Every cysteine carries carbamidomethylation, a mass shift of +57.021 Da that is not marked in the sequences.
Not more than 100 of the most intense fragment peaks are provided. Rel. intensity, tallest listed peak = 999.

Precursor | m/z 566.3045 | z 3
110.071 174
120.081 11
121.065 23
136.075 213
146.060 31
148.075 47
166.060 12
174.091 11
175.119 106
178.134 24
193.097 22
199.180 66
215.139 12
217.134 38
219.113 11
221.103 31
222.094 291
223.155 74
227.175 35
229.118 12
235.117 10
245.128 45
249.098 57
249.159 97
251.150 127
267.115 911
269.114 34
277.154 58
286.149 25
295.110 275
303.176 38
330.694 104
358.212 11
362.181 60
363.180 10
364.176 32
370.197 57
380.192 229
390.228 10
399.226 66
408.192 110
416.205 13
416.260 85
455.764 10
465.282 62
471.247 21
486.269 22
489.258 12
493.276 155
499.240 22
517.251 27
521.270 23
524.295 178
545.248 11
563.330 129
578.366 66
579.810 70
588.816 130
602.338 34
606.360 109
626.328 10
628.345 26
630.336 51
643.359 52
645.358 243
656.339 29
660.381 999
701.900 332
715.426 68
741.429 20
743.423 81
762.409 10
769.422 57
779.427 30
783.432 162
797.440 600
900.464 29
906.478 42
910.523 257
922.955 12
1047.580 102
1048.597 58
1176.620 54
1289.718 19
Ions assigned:
- y1+, 175.119
- y2+, 303.176
- y3+, 416.260
- y4+, 563.330
- y5+, 660.381
- y5++, 330.694
- y6+, 797.440
- y6++, 399.226
- y7+, 910.523
- y7++, 455.764
- y8+, 1047.580
- y8++, 524.295
- y9+, 1176.620
- y9++, 588.816
- y10+, 1289.718
- y10++, 645.358
- y11++, 701.900
- y12++, 783.432
- b2+, 295.110
- b3+, 408.192
- b7+, 900.464
- y2-NH3+, 286.149
- y5-NH3+, 643.359
- y9-H2O++, 579.810
- a2+, 267.115
- int(LL-CO), 199.180
- int(PF-CO), 217.134
- int(HL-CO), 223.155
- int(LL), 227.175
- int(HP), 235.117
- int(PF), 245.128
- int(YL-CO), 249.159
- int(HL), 251.150
- int(YL), 277.154
- int(PFL), 358.212
- int(LEH-H2O), 362.181
- int(LEH), 380.192
- int(PFLQ), 486.269
- int(LLEH), 493.276
- int(EHLH), 517.251
- imm(H), 110.071
- imm(F), 120.081
- imm(Y), 136.075
Peptide candidates:
* MYLLEHLHPFLQR, 0.99
Chemical formula: C80H121N21O18S; Calculated monoisotopic mass: 1695.8919 Da; Error: -0.1 ppm; Share of listed intensity explained: 80%; Order not fixed by the main ion series: none

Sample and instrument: Sample from Homo sapiens. Ion dissociation was performed by HCD.